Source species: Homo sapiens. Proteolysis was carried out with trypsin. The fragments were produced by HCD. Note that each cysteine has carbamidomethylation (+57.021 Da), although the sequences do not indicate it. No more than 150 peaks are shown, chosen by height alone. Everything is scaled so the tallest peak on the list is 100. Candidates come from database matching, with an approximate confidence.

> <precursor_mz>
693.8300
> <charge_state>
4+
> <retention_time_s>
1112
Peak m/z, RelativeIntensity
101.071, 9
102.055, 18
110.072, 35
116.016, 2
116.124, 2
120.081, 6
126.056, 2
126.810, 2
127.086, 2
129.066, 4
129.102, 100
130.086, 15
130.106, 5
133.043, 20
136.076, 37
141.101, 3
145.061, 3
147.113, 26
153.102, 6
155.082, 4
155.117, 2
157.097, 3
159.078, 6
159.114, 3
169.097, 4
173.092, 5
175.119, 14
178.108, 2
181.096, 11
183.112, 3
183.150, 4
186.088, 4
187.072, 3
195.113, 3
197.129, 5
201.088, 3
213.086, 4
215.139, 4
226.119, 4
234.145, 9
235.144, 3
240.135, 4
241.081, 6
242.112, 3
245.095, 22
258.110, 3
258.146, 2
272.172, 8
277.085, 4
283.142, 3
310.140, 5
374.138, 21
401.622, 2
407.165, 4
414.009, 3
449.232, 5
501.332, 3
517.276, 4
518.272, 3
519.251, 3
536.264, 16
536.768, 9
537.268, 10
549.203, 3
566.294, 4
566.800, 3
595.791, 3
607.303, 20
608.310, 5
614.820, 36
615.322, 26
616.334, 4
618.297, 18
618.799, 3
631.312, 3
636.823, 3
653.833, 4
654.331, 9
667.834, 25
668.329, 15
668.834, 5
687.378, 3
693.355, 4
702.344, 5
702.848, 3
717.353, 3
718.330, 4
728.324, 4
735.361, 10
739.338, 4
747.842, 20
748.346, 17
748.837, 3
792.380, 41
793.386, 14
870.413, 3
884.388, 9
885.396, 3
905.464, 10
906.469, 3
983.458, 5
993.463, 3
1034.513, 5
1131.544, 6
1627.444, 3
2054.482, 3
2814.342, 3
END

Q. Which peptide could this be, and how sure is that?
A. {"KKKQEDGEEYVCPM(ox)ELGQASGSASK": "very likely"}

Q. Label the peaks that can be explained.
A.
m/z 101.071: imm. Q
m/z 102.055: imm. E
m/z 129.102: b2(2+)
m/z 130.086: y1-17
m/z 133.043: imm. C(cam)
m/z 136.076: imm. Y
m/z 145.061: internal SG
m/z 147.113: y1
m/z 159.078: internal AS
m/z 186.088: internal GQ
m/z 187.072: internal GE
m/z 234.145: y2
m/z 245.095: internal PM(ox)
m/z 258.110: internal QE
m/z 277.085: internal M(ox)E
m/z 374.138: internal PM(ox)E
m/z 449.232: y5
m/z 519.251: y6-17
m/z 536.264: y6
m/z 537.268: y6 M+1
m/z 607.303: y7
m/z 608.310: y7 M+1
m/z 618.297: b10(2+)
m/z 618.799: b10(2+) M+1
m/z 667.834: b11(2+)
m/z 717.353: y8-18
m/z 718.330: y8-17
m/z 735.361: y8
m/z 739.338: b12-17(2+)
m/z 747.842: b12(2+)
m/z 748.346: b12(2+) M+1
m/z 792.380: y9
m/z 793.386: y9 M+1
m/z 905.464: y10
m/z 906.469: y10 M+1
m/z 1034.513: y11